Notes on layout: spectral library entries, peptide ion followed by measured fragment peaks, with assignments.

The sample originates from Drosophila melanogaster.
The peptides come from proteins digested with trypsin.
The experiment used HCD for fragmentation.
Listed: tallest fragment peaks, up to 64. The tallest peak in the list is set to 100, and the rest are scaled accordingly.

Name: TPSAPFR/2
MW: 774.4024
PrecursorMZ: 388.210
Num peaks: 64
102.056 12
110.072 33
120.082 30 immonium F
129.103 50
130.087 12
136.076 48
141.103 7
147.113 24
155.082 7
156.077 12
157.098 8
157.134 75
158.131 6
167.082 5
171.114 29 a2
173.093 24
175.120 31 y1
179.149 12
181.098 12 b2-18
183.114 12
183.150 15
185.093 9
185.129 36
185.165 18
186.124 6
199.109 16 b2
201.088 24
201.124 88
203.140 28
210.125 7
211.176 16
211.187 7
215.140 8
226.156 9
229.120 6
235.120 12
238.119 7
244.167 31
253.131 22
268.130 7 b3-18
290.162 8
303.400 6
308.173 16
337.686 29 y6^2
378.172 6
402.213 10 y3-17
419.242 37 y3
424.257 12
442.268 14
450.232 10
490.279 28 y4
546.268 6
548.278 8
559.301 6 y5-18
562.332 7
565.260 17
577.312 100 y5
587.298 5
663.415 11
664.422 12
674.366 17 y6
678.345 15
776.501 9
777.505 11
Conf.: confident, 99%